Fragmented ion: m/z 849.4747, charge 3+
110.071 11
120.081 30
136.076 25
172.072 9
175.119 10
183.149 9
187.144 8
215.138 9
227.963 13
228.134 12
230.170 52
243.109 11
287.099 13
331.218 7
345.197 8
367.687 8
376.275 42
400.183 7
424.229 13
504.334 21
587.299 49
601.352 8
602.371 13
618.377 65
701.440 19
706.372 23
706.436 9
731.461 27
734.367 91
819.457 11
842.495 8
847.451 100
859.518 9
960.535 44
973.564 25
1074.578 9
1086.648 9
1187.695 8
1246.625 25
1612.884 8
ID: [TMT6plex]-DAGNFLINGDLTLNQINQK[TMT6plex]
Conf.: 0.99
Next best: -
Modifications: a TMT 6/10/11-plex tag on the N-terminus and a TMT 6/10/11-plex tag on K19; Elemental formula: C106[13C]8H186N28[15N]2O35; Matched intensity: 83%; Bonds covered: 15 of 18
Assignments:
b(6): 847.451
b(5): 734.367
y(3): 618.377
tag ion: 230.170
b(4): 587.299
b(7): 960.535
y(1): 376.275
imm(F): 120.081
y(4): 731.461
b(10): 1246.625
y(6): 973.564
a(5): 706.372
y(2): 504.334
NGD internal: 287.099
IN internal: 228.134
a(6): 819.457
NQ internal: 243.109
LT internal: 215.138
GN internal: 172.072
b(8): 1074.578
y(5): 859.518
y(7): 1086.648
y(8): 1187.695
y(3)-NH3: 601.352
y(5)-NH3: 842.495
LT-CO internal: 187.144
b(1): 345.197
INGD internal: 400.183

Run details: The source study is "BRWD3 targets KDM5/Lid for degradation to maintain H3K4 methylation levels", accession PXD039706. Sample organism: Drosophila melanogaster. The study asks how the Cul4-DDB1 substrate receptor BRWD3 controls H3K4 methylation in Drosophila. Anti-HA immunoprecipitates from embryos expressing BRWD3-HA and from Oregon-R control embryos (three biological replicates each) were TMT-labelled, pooled and analysed together to find BRWD3 interactors. The sample: material: embryos; time: 18-24 h after egg laying; extract: anti-HA immunoprecipitation; mixed conditions: BRWD3-HA IP and Oregon-R control IP, 3 replicates each. Protein digestion was performed with trypsin. Spectra were acquired by HCD fragmentation; the instrument was Orbitrap Fusion.